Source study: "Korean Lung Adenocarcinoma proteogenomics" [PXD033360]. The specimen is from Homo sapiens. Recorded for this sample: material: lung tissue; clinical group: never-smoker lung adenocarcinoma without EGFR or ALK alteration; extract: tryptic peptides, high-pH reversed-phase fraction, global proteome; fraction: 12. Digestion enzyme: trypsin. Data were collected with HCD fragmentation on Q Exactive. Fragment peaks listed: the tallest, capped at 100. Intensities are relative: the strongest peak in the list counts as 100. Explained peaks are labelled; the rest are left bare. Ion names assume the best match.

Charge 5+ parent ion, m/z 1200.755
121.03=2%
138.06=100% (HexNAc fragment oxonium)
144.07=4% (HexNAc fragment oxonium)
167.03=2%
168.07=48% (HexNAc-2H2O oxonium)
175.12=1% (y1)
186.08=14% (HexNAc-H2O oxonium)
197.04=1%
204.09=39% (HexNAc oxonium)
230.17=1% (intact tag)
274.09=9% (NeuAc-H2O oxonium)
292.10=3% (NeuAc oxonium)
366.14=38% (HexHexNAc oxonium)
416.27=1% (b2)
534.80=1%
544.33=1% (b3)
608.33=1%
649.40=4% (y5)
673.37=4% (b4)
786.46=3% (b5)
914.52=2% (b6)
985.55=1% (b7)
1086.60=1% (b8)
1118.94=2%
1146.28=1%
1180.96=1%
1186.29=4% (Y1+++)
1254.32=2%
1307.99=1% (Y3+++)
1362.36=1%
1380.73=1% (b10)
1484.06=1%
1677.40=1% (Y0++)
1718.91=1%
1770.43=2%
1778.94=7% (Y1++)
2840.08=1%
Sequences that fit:
* (+229.16)-SVQEIQATFFYFTPN(+2643.94)K(+229.16)TEDTIFLR as its M+2 isotope [0.90]
PTMs: a TMT 6/10/11-plex tag on the N-terminus, an N-glycan of composition HexNAc6Hex7NeuAc1 on N15 and a TMT 6/10/11-plex tag on K16
Elemental formula: C252[13C]8H404N40[15N]2O117
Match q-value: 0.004
Observed mass: 5998.739 Da (M+2 peak)